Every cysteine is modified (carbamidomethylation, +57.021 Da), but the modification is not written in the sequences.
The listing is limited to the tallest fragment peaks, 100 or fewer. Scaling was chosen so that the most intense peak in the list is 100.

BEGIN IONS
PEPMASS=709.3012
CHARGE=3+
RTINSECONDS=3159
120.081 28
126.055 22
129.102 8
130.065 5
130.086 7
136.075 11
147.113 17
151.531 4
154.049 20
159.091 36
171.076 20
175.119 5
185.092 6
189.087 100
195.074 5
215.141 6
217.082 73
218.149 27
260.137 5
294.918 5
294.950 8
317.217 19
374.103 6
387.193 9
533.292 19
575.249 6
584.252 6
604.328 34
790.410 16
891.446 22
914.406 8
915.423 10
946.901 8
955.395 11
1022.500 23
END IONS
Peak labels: y1 = 147.113, y2 = 218.149, y3 = 317.217, y5 = 533.292, y6 = 604.328, y7 = 790.410, y8 = 891.446, y9 = 1022.500, y16++ = 955.395, b2 = 217.082, y1-H2O = 129.102, y1-NH3 = 130.086, y7-NH3++ = 387.193, y16-NH3++ = 946.901, a2 = 189.087, Imm-W = 159.091
Match: SEEM(+15.99)DMDHIMTWATDVAK, weak; or SEEMDM(+15.99)DHIMTWATDVAK, weak
Localization is not certain.
Species: Homo sapiens
Measured neutral mass: 2124.882 Da

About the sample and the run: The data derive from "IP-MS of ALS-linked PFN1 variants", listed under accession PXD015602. This sample is of Homo sapiens origin. Recorded for this sample: extract: immunoprecipitation of PFN1; genotype: wild-type PFN1. Protein cleavage by trypsin. Fragment spectra were generated by HCD and measured on Q Exactive.